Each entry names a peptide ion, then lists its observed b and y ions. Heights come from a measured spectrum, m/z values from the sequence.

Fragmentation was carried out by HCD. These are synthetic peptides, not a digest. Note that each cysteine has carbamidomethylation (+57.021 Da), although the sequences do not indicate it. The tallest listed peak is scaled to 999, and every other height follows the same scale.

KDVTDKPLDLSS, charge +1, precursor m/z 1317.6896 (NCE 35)
193.082 16 y2
244.129 233 b2
343.198 242 b3
421.193 5 y4
444.245 197 b4
534.277 6 y5
559.272 565 b5
631.330 272 y6
687.367 999 b6
759.425 318 y7
784.420 60 b7
874.452 59 y8
897.504 146 b8
975.499 35 y9
1012.531 253 b9
1074.568 63 y10
1125.615 180 b10
1189.595 18 y11
1212.647 93 b11

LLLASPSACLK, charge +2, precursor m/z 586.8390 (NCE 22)
147.113 26 y1
227.175 999 b2
260.197 12 y2
338.178 22 y6++
340.259 401 b3
381.694 84 y7++
411.297 227 b4
417.213 3 y8++
420.228 16 y3
473.755 352 y9++
491.265 11 y4
498.329 166 b5
530.297 79 y10++
595.381 4 b6
675.349 587 y6
682.413 4 b7
753.451 3 b8
762.381 556 y7
833.419 539 y8
913.481 8 b9
946.503 633 y9
1026.565 11 b10
1059.587 20 y10

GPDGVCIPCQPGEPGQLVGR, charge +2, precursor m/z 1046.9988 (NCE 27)
175.119 20 y1
232.140 107 y2
270.108 57 b3
327.130 29 b4
331.209 36 y3
426.198 126 b5
444.293 38 y4
572.352 6 y5
586.229 124 b6
629.373 9 y6
697.846 86 y13++
699.313 519 b7
726.426 401 y7
754.388 24 y14++
796.366 12 b8
834.403 19 y15++
855.468 16 y8
912.490 31 y9
956.396 20 b9
1009.543 405 y10
1018.488 7 y19++
1084.455 110 b10
1137.601 40 y11
1181.508 3 b11
1238.529 6 b12
1297.632 29 y12
1367.572 81 b13
1394.685 999 y13
1507.769 64 y14
1649.705 6 b16
1667.799 81 y15
1762.789 4 b17
1823.889 3 y17
1861.857 9 b18

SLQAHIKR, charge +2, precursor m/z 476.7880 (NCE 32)
175.119 999 y1
201.123 250 b2
277.182 80 y4++
303.214 93 y2
329.182 53 b3
376.730 126 y6++
416.298 114 y3
433.272 114 y7++
553.357 316 y4
624.394 454 y5
752.453 445 y6

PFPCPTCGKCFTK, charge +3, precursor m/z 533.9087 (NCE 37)
147.113 719 y1
245.128 353 b2
248.160 106 y2
395.229 97 y3
450.707 75 y7++
549.757 564 y9++
555.260 244 y4
629.773 336 y10++
678.299 129 y11++
740.376 226 y6
900.407 294 y7
1001.454 243 y8
1045.459 73 b9
1098.507 999 y9

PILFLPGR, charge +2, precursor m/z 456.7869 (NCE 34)
175.119 89 y1
211.144 447 b2
232.140 7 y2
324.228 101 b3
329.193 210 y3
442.277 172 y4
471.297 21 b4
589.346 494 y5
702.430 999 y6
815.514 192 y7

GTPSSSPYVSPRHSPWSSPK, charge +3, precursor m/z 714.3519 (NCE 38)
147.113 255 y1
159.076 155 b2
244.166 999 y2
331.198 300 y3
418.230 165 y4
589.807 59 y10++
604.309 99 y5
633.323 148 y11++
682.857 164 y12++
701.362 225 y6
720.847 16 b14++
764.389 111 y13++
769.373 53 b15++
788.394 99 y7
812.915 724 y14++
856.431 164 y15++
899.947 310 y16++
925.453 175 y8
943.463 513 y17++
991.990 66 y18++
1081.554 21 y9
1178.607 165 y10
1265.639 212 y11
1353.655 69 b13
1364.707 124 y12
1440.687 48 b14
1527.770 77 y13

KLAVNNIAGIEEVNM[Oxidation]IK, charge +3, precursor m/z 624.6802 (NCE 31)
147.113 152 y1
260.197 83 y2
310.675 26 y5++
313.223 20 b3
320.692 162 b6++
377.235 137 b7++
407.232 121 y3
412.292 91 b4
412.753 29 b8++
441.264 96 b9++
521.275 458 y4
526.335 97 b5
620.344 405 y5
640.378 941 b6
749.386 531 y6
753.462 338 b7
824.499 264 b8
878.429 946 y7
881.520 999 b9
991.513 77 y8
994.604 182 b10
1048.534 496 y9
1119.571 335 y10

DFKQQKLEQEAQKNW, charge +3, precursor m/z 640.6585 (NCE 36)
205.097 999 y1
263.103 363 b2
319.140 779 y2
391.198 237 b3
444.751 163 b7++
447.235 637 y3
509.272 220 b8++
519.256 673 b4
573.283 271 y9++
573.301 271 b9++
575.294 251 y4
637.822 167 b10++
646.331 645 y5
647.315 536 b5
673.341 195 b11++
775.373 335 y6
801.418 152 b13++
858.439 113 b14++
888.494 173 b7
903.432 120 y7
1017.536 193 b8
1032.474 164 y8

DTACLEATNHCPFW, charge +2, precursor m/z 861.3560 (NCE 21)
205.097 322 y1
217.082 83 b2
288.119 61 b3
352.166 84 y2
448.150 352 b4
449.218 441 y3
561.234 255 b5
581.243 24 y9++
609.249 150 y4
637.250 225 b11++
685.777 201 b12++
690.276 351 b6
717.800 280 y11++
746.308 137 y5
753.319 324 y12++
759.311 999 b13++
761.313 253 b7
803.842 42 y13++
860.351 267 y6
961.398 426 y7
1032.436 540 y8
1113.463 129 b10
1161.478 516 y9
1273.494 295 b11
1274.562 236 y10
1434.593 37 y11

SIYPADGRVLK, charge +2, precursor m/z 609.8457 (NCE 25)
147.113 34 y1
201.123 303 b2
260.197 12 y2
344.211 2 y6++
359.265 4 y3
364.187 166 b3
379.730 4 y7++
428.256 735 y8++
461.239 10 b4
480.251 2 b9++
509.788 999 y9++
532.277 4 b5
536.793 7 b10++
566.330 12 y10++
572.388 77 y5
647.304 12 b6
687.415 39 y6
758.452 70 y7
855.505 758 y8
860.426 3 b8
959.495 7 b9
1018.568 147 y9
1072.579 37 b10

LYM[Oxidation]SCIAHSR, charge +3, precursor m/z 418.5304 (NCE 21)
175.119 9 y1
200.109 13 y3++
235.627 12 y4++
262.151 40 y2
277.155 113 b2
292.169 7 y5++
372.185 28 y6++
399.210 91 y3
415.701 241 y7++
424.190 24 b3
470.247 113 y4
489.218 999 y8++
496.720 2 b8++
511.222 3 b4
570.750 592 y9++
583.331 39 y5
671.253 16 b5
743.362 24 y6
784.337 5 b6
830.394 50 y7
977.429 1 y8